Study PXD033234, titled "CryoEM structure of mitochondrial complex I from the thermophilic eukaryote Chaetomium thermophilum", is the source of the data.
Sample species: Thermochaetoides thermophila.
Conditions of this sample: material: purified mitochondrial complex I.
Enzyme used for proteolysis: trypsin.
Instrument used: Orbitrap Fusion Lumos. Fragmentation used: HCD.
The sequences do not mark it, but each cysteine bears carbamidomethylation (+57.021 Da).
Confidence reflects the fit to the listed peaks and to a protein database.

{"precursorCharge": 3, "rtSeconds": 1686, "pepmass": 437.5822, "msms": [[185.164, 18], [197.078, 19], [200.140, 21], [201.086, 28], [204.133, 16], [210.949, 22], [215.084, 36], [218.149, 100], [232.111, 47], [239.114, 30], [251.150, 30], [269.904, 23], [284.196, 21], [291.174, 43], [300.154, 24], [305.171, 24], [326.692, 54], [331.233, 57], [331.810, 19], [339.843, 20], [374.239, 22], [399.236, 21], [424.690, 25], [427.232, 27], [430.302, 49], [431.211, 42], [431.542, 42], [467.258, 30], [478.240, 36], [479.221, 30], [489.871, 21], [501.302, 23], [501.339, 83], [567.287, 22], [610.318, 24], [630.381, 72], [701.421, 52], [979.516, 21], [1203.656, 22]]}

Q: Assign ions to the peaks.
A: y2-H2O = 200.140; y2 = 218.149; internal-AVI = 284.196; internal-EAV = 300.154; y3 = 331.233; y4 = 430.302; b4-H2O = 479.221; y5 = 501.339; b5 = 610.318; y6 = 630.381; y7 = 701.421

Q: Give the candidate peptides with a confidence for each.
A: (-17.03)-QQKELAEAVIAK
Certainty: 0.99

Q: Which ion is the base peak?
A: m/z 218.149: y2, the last 2 residues (AK), charge 1+.

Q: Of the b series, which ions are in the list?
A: b5.

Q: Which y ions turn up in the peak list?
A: y2, y3, y4, y5, y6 and y7.

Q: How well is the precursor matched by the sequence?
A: Calc. m/z 437.5820, error +0.5 ppm.